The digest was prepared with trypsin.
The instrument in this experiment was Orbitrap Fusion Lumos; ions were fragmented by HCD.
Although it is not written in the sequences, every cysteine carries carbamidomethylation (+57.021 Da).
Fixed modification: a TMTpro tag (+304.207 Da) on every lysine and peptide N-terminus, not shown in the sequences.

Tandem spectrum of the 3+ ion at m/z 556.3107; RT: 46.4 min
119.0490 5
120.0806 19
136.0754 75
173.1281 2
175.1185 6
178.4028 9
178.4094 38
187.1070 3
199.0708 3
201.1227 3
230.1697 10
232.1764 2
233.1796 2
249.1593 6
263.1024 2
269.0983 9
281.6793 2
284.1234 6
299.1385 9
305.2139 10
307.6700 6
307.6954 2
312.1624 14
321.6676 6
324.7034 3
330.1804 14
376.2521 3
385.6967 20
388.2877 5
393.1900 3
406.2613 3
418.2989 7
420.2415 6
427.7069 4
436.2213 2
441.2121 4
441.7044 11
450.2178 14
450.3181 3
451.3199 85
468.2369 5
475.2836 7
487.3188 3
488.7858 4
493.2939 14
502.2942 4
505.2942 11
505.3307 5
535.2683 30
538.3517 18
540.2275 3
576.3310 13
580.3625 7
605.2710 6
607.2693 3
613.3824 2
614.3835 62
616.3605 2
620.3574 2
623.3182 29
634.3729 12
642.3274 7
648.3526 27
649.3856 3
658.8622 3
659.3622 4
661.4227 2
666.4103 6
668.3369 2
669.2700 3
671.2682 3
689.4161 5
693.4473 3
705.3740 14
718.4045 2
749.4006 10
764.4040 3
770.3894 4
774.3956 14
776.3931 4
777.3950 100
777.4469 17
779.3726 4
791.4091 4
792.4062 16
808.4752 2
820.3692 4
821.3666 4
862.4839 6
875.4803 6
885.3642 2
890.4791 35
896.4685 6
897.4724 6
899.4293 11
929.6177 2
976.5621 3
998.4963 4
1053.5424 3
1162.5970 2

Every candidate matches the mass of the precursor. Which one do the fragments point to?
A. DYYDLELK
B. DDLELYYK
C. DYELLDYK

B - DDLELYYK.

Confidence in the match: firm
Ions assigned:
| m/z | ion |
|---|---|
| 451.3199 | y1 |
| 614.3835 | y2 |
| 307.6954 | y2(2+) |
| 777.4469 | y3 |
| 420.2415 | b1 |
| 535.2683 | b2 |
| 648.3526 | b3 |
| 777.3950 | b4 |
| 890.4791 | b5 |
| 1053.5424 | b6 |
| 620.3574 | a3 |
| 749.4006 | a4 |
| 862.4839 | a5 |
| 136.0754 | imm. Y |
| 305.2139 | whole tag |